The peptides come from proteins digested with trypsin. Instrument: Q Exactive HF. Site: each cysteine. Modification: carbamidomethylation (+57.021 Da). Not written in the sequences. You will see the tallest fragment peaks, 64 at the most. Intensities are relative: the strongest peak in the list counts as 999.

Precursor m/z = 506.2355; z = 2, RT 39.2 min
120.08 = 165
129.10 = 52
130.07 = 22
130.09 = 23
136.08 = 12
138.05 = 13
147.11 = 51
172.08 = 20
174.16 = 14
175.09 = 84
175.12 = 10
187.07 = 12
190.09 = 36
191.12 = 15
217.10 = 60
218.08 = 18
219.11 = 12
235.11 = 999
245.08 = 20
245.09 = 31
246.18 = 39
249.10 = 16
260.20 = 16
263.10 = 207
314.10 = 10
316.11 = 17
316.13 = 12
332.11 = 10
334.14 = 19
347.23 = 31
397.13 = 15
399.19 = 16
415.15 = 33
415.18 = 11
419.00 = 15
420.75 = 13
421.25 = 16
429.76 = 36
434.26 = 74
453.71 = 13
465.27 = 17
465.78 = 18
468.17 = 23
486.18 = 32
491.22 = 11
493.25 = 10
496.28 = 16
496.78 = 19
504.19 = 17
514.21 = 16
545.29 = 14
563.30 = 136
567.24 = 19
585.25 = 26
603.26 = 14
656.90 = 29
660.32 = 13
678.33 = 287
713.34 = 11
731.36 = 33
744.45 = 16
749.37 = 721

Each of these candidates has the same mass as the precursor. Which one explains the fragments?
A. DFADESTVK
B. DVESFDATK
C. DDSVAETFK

A - DFADESTVK. b and y ions matched to peaks: 9 for A, 2 for B and 1 for C.

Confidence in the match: 99%
Fragment annotation: 120.08 is immonium F | 129.10 is y1-H2O | 130.09 is y1-NH3 | 147.11 is y1 | 187.07 is AD internal | 191.12 is FA-CO internal | 219.11 is FA internal | 235.11 is a2 | 245.08 is DE internal | 245.09 is b2-H2O | 246.18 is y2 | 263.10 is b2 | 314.10 is DES-H2O internal | 316.11 is ADE internal | 316.13 is b3-H2O | 332.11 is DES internal | 334.14 is b3 | 347.23 is y3 | 434.26 is y4 | 545.29 is y5-H2O | 563.30 is y5 | 660.32 is y6-H2O | 678.33 is y6 | 731.36 is y7-H2O | 749.37 is y7